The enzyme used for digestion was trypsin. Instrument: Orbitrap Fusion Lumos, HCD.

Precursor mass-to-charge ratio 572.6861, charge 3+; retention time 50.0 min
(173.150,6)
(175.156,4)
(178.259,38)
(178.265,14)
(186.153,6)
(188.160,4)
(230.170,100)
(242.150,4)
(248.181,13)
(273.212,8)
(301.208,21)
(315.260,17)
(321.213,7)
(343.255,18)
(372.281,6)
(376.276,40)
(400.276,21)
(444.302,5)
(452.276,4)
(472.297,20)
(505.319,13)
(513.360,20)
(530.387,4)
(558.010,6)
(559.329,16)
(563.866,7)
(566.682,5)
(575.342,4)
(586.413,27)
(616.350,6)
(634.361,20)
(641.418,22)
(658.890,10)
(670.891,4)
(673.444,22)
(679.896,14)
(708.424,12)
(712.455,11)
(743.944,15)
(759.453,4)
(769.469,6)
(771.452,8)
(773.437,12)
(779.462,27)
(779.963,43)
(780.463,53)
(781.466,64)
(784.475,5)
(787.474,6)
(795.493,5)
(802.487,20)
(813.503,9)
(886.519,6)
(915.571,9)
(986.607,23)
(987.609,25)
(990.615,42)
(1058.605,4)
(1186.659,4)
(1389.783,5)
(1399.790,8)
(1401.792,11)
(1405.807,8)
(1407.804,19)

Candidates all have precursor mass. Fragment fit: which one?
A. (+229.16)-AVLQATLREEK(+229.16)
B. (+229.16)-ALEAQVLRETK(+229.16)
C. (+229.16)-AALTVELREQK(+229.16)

A, sequence (+229.16)-AVLQATLREEK(+229.16). For the b and y ions, the match counts are 13 for A, 4 for B and 4 for C.

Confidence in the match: confident, 99%
Ions assigned:
| m/z | ion |
|---|---|
| 376.28 | y1 |
| 505.32 | y2 |
| 634.36 | y3 |
| 452.28 | y5 2+ |
| 658.89 | y9 2+ |
| 708.42 | y10 2+ |
| 301.21 | b1 |
| 400.28 | b2 |
| 513.36 | b3 |
| 641.42 | b4 |
| 712.46 | b5 |
| 813.50 | b6 |
| 670.89 | b10 2+ |
| 616.35 | y3-H2O |
| 773.44 | y4-NH3 |
| 886.52 | y5-NH3 |
| 1058.61 | y7-NH3 |
| 1186.66 | y8-NH3 |
| 795.49 | b6-H2O |
| 273.21 | a1 |
| 372.28 | a2 |
| 566.68 | p-H2O 3+ |
| 230.17 | whole tag |